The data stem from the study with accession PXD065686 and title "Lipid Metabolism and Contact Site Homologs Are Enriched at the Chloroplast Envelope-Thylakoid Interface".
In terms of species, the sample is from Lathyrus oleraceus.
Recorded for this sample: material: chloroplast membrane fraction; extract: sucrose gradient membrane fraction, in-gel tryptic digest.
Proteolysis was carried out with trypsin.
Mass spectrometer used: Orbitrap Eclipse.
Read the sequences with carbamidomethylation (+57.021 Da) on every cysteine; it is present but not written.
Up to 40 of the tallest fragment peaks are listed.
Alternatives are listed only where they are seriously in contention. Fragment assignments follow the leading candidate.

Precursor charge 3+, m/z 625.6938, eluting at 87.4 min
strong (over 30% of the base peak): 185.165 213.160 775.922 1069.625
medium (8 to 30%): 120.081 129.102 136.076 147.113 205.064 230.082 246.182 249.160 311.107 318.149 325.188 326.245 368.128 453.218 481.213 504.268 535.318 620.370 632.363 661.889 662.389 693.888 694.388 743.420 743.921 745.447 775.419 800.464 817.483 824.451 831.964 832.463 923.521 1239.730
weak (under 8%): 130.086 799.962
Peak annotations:
147.113: y1 +K
246.182: y2 +V
504.268: y4 +EE
632.363: y5 +K
745.447: y6 +L
1069.625: y9 +PNL
535.318: y9++
1239.730: y11 +GL
620.370: y11++
693.888: y12++ +M(ox)
775.419: y13++ +Y
831.964: y14++ +I
213.160: b2 +VI
326.245: b3 +I
129.102: y1-H2O
130.086: y1-NH3
661.889: y12-CH4SO++
743.420: y13-CH4SO++
799.962: y14-CH4SO++
185.165: a2
205.064: int(M(ox)G)
311.107: int(YM(ox))
318.149: int(M(ox)GL)
325.188: int(LPN)
368.128: int(YM(ox)G)
481.213: int(IYM(ox)G)
136.076: immonium Y
662.389: y12-CH4SO++ M+1
694.388: y12++ M+1
743.921: y13-CH4SO++ M+1
775.922: y13++ M+1
800.464: y14-CH4SO++ M+1
Match: VIIYM(ox)GLPNLLKEEVK - very high
Modified residues: oxidation on M5
Chemical formula: C87H147N19O24S
Theoretical neutral mass: 1874.0587 Da
Precursor mass error: +0.5 ppm
Share of listed intensity explained: 84%
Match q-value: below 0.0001
Precursor neutral mass: 1874.060 Da
Order not fixed by the main ion series: V1-I2, G6-L7, P8-L10